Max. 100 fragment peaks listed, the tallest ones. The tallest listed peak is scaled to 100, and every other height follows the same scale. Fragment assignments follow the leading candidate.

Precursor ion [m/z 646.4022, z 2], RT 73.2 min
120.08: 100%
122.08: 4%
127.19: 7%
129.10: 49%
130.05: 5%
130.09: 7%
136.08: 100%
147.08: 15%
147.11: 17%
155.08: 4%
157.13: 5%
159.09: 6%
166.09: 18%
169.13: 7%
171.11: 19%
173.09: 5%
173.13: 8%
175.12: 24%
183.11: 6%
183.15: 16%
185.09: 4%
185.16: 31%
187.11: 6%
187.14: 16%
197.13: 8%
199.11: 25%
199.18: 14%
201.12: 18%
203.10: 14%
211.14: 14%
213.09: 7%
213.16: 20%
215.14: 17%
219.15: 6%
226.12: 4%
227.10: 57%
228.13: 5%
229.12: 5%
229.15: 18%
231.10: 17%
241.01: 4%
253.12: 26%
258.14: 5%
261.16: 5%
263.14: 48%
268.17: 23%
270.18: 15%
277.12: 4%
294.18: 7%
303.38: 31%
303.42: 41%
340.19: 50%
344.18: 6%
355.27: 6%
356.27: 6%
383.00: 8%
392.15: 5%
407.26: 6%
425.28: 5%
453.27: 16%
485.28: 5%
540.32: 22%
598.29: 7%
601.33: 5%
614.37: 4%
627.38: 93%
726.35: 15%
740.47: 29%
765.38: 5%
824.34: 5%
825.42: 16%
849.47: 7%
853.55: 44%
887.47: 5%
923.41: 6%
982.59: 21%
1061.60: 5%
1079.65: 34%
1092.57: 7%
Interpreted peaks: y1 175.12, y5 627.38, y6 740.47, y7 853.55, y8 982.59, y9 1079.65, y9++ 540.32, b2 213.16, a2 185.16, int. LPE 340.19, int. LPEI 453.27
What it could be: {"VLPEIIPILER": 0.90}
Molecular formula: C61H106N14O16
Share of listed intensity explained: 28%
Bonds covered: 6 of 10
From protein: Translational activator GCN1 (GCN1L1, A0A2B4SHF6)
Species: Stylophora pistillata
Order not fixed by the main ion series: V1-L2, P7-E10

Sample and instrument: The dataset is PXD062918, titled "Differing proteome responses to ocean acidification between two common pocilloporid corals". Species of origin: Stylophora pistillata. Protein cleavage by trypsin. The peptide ions were fragmented by HCD.